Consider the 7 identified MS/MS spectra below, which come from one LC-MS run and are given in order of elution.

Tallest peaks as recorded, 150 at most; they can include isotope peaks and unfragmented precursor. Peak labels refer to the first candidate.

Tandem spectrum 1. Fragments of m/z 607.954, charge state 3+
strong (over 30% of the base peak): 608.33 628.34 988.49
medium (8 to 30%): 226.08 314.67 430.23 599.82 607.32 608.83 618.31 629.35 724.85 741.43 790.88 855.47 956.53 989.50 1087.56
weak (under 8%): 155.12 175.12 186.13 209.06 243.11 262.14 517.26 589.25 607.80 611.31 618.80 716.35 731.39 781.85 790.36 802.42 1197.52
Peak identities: y1 (175.12); b2-NH3 (226.08); b2 (243.11); y5^2+ (314.67); y5-NH3 (611.31); y10^2+ (618.80); y5 (628.34); y5 iso1 (629.35); y12-NH3^2+ (724.85); y6 (741.43); y7 (855.47)
Candidate: NQNQTDHENLPEQVR
Estimated probability: 0.90
Theoretical neutral mass: 1820.8402 Da
Observed mass: 1820.840 Da
Cleavage: one end was not made by the enzyme

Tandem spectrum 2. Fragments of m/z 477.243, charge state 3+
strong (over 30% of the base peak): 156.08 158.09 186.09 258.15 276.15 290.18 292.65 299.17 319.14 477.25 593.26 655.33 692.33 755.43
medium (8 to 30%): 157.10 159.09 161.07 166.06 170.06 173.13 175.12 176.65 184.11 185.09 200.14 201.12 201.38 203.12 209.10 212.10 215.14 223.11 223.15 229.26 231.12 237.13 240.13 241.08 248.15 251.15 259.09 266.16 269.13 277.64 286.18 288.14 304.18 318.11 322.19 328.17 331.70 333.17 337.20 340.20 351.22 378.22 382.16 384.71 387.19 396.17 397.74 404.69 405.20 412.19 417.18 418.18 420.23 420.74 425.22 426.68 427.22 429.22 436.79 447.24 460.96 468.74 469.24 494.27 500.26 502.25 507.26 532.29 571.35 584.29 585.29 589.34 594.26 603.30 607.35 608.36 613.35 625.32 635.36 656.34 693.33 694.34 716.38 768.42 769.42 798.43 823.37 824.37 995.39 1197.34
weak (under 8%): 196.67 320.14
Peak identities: y2-H2O (258.15); y2 (276.15); internal MVG (288.14); b6^2+ (304.18); internal GME (318.11); b3-H2O (322.19); b3 (340.20); y3-H2O (387.19); y3 (405.20); y7^2+ (412.19); internal VGME (417.18); b4-NH3 (420.23); y8^2+ (468.74); y8^2+ iso1 (469.24); b5 (494.27); b6-H2O (589.34); y5 (593.26); y5 iso1 (594.26); b6 (607.35); b6 iso1 (608.36); y6 (692.33); y6 iso1 (693.33); y7 (823.37); y7 iso1 (824.37)
Candidate: PKNPGIMVGMEEK
Estimated probability: 0.99
Theoretical neutral mass: 1428.7105 Da
Observed mass: 1428.707 Da

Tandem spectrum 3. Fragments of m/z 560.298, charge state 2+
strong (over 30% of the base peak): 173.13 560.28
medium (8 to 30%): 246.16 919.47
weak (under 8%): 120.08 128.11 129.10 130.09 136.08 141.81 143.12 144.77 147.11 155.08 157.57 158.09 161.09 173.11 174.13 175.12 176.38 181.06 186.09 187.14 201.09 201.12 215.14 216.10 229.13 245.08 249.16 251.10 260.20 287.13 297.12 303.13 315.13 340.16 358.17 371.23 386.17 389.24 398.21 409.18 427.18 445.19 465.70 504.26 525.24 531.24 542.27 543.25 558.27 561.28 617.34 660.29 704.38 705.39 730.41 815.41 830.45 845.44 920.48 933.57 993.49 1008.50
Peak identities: y1-H2O (129.10); y1-NH3 (130.09); y1 (147.11); a2 (173.13); a2 iso1 (174.13); b2 (201.12); internal SQ (216.10); internal DE (245.08); y2 (260.20); internal SQS (303.13); y3-H2O (371.23); y3 (389.24); internal SIDE (445.19); y4 (504.26); y5 (617.34); y6 (704.38); y6 iso1 (705.39); y7-NH3 (815.41); y8 (919.47); y8 iso1 (920.48)
Candidate: SISQSIDEIK
Estimated probability: 0.99
Theoretical neutral mass: 1118.5819 Da
Observed mass: 1118.581 Da
Cleavage: one end was not made by the enzyme

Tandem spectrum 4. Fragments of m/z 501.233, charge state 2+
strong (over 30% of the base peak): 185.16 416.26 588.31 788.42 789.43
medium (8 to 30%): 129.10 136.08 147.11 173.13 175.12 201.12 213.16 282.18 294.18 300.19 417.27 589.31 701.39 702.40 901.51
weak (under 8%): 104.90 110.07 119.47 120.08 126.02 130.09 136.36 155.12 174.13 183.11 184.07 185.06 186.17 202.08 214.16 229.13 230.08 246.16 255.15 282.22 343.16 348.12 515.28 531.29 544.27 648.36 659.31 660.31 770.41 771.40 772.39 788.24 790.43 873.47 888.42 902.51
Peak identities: immonium F (120.08); y1-H2O (129.10); y1-NH3 (130.09); immonium Y (136.08); y1 (147.11); a2 (202.08); b2 (230.08); y2 (294.18); b3 (343.16); y4 (544.27); y5 (659.31); y5 iso1 (660.31); y6 (772.39)
Candidate: NDLDSYFK
Estimated probability: 0.85
Theoretical neutral mass: 1000.4502 Da
Observed mass: 1000.451 Da
Cleavage: one end was not made by the enzyme

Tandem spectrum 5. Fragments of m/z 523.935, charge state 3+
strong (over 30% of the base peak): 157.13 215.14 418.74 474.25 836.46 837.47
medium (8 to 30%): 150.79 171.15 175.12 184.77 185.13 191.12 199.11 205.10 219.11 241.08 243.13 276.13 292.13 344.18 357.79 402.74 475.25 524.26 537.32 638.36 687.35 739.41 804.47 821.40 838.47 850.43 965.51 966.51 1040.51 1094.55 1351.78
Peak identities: internal AL-CO (157.13); y1 (175.12); internal AL (185.13); internal FA-CO (191.12); internal PT (199.11); internal GF (205.10); internal LE-CO (215.14); internal FA (219.11); internal LE (243.13); internal GFA (276.13); b3 (292.13); y7^2+ (418.74); y8-H2O^2+ (474.25); y4 (537.32); y5 (638.36); y6 (739.41); y7 (836.46); y7 iso1 (837.47); y7 iso2 (838.47); y8 (965.51); y8 iso1 (966.51); y9 (1094.55)
Candidate: SGFALEEPTTFSKR
Estimated probability: 0.99
Theoretical neutral mass: 1568.7835 Da
Observed mass: 1568.783 Da
Cleavage: one end was not made by the enzyme

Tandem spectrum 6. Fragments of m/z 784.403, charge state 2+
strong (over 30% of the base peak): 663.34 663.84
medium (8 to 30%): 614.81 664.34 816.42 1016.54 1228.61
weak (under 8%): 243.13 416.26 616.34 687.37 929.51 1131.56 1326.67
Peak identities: b2 (243.13); y4 (416.26); y12^2+ (614.81); y6 (616.34); y13^2+ (663.34); y13^2+ iso1 (663.84); y13^2+ iso2 (664.34); y7 (687.37); y8 (816.42); y9 (929.51); y10 (1016.54); y11 (1131.56); y12 (1228.61)
Candidate: LEPPDSLEAAEAGIR
Estimated probability: 0.99
Theoretical neutral mass: 1566.7890 Da
Observed mass: 1566.791 Da
Cleavage: one end was not made by the enzyme

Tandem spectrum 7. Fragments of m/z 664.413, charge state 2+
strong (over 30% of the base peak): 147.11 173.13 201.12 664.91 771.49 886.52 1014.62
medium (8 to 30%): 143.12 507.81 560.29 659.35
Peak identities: y1 (147.11); a2 (173.13); b2 (201.12); y9^2+ (507.81); y7 (771.49); y8 (886.52); y9 (1014.62)
Candidate: TVIKDPISLTIK
Estimated probability: 0.90
Theoretical neutral mass: 1326.8123 Da
Observed mass: 1326.811 Da
Cleavage: one end was not made by the enzyme

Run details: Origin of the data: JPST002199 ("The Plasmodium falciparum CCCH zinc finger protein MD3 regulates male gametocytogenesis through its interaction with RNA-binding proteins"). The study asks how the CCCH zinc finger protein MD3 controls male gametocyte development in Plasmodium falciparum. Proximity labelling (BioID) of MD3 in gametocytes, followed by mass spectrometry of the biotinylated proteins, was used to map its interaction network. Sample details: organism: Plasmodium falciparum. The proteins underwent trypsin digestion. Fragmentation technique: HCD.